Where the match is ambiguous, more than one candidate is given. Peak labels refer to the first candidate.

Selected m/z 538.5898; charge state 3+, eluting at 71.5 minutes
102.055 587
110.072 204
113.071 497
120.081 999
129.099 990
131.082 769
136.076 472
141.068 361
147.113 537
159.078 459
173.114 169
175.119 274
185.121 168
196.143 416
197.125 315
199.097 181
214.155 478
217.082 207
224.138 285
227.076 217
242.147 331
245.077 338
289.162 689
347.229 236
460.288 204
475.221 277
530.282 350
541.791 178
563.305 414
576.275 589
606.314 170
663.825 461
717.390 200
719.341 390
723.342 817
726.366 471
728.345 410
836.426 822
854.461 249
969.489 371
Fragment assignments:
y1: 147.113
y3: 347.229
y5: 563.305
y6: 726.366
y7: 854.461
y8: 969.489
y9++: 541.791
y10++: 606.314
y11++: 663.825
y12++: 728.345
b2: 159.078
y12-H2O++: 719.341
b2-H2O: 141.068
a2: 131.082
Imm-E: 102.055
Imm-Y: 136.076
Candidates, best first:
#1 GTEDELDKYSESLK | near certain, 99%
Modified residues: none
Monoisotopic mass: 1612.7468 Da
Precursor error: +0.5 ppm
Intensity explained: 39%

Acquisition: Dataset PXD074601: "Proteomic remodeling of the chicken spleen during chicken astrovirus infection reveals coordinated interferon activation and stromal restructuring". This one is from Gallus gallus. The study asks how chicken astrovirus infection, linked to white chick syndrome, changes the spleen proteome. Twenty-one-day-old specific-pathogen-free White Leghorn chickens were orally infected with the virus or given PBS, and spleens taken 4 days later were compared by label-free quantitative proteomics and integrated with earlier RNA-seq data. Experimental condition: strain: specific-pathogen-free White Leghorn; material: spleen; time: 4 days post-infection. The enzyme used for digestion was trypsin. The data come from Q Exactive.